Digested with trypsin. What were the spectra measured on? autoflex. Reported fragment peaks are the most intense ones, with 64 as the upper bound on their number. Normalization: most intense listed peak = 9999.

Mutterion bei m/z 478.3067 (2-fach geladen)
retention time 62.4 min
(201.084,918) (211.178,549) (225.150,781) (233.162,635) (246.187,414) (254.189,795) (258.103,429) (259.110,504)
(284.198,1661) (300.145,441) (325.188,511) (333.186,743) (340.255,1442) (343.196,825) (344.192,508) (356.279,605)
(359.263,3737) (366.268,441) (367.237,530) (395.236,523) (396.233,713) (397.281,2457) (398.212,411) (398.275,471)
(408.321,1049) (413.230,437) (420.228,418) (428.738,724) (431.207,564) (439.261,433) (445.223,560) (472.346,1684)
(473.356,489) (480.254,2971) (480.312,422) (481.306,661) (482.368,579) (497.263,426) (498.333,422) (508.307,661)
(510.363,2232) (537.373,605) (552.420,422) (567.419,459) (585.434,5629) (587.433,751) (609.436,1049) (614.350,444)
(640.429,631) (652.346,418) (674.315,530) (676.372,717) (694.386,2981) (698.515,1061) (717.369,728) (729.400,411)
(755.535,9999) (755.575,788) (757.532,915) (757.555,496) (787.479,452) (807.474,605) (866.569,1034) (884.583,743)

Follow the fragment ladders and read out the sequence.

The precursor appears at m/z 478.3067 with charge 2+; its neutral mass is 954.599 Da.

Stepping through the y ions from the C-terminus, beginning from water plus a proton (19.018):
y 359.263: +340.245 = a stretch of undetermined residues
y 472.346: +113.083 = L/I
y 585.434: +113.088 = L/I
y 698.515: +113.081 = L/I
y 755.535: +57.020 = G
y 884.583: +129.048 = E
Difference between MH+ and the last y ion: 71.02 = A

b series (read from the N-terminus; start 1.007, a proton):
b2 201.084: +200.077 = tentatively A + E, order unknown
b3 258.103: +57.019 = G

Reading, N- to C-terminus: AEGLLL[340.245] (unresolved stretches are given as masses). L is written for L/I.

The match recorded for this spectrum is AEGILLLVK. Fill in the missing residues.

340.245: LVK, 340.247 by calculation
The whole peptide comes to 954.611 Da, against 954.599 measured.

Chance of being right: 0.99
Matched peaks:
y7 755.54
y5 585.43
y3 359.26
internal GILL 397.28
y4 472.35
internal ILL 340.26
y6 698.52
y8-H2O 866.57
b2 201.08
y8 884.58
b3 258.10